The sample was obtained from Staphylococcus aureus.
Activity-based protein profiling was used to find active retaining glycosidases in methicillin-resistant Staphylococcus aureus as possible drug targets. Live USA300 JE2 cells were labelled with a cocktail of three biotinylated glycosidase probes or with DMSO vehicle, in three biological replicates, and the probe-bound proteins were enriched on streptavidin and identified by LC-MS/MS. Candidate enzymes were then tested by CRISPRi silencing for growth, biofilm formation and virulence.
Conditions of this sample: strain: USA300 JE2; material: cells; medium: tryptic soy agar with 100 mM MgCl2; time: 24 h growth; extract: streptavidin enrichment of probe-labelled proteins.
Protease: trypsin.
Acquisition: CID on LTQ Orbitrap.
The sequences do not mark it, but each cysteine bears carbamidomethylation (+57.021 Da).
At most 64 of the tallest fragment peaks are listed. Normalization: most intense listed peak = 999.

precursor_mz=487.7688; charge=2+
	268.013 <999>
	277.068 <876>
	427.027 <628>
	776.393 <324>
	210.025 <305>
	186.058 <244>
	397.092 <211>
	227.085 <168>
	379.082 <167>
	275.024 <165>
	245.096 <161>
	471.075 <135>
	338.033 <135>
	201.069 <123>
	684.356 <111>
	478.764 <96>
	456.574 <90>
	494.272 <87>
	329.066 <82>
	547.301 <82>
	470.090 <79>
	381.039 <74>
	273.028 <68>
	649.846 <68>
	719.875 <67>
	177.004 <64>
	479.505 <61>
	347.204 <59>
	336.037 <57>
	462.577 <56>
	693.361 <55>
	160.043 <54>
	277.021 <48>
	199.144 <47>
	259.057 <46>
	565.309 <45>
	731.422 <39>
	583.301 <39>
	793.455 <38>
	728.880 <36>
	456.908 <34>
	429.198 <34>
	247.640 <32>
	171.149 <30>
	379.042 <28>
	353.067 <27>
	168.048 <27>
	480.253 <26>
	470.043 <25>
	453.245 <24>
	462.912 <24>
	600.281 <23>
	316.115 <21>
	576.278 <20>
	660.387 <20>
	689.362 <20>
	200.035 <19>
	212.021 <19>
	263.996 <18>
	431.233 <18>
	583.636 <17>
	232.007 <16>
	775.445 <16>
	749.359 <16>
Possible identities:
  VVSLLHGSY (prob. 0.70)
Ion assignments: 171.15 a2, 199.14 b2, 478.76 precursor-18(2+), 576.28 y5, 689.36 y6, 775.45 b8-18, 776.39 y7, 793.46 b8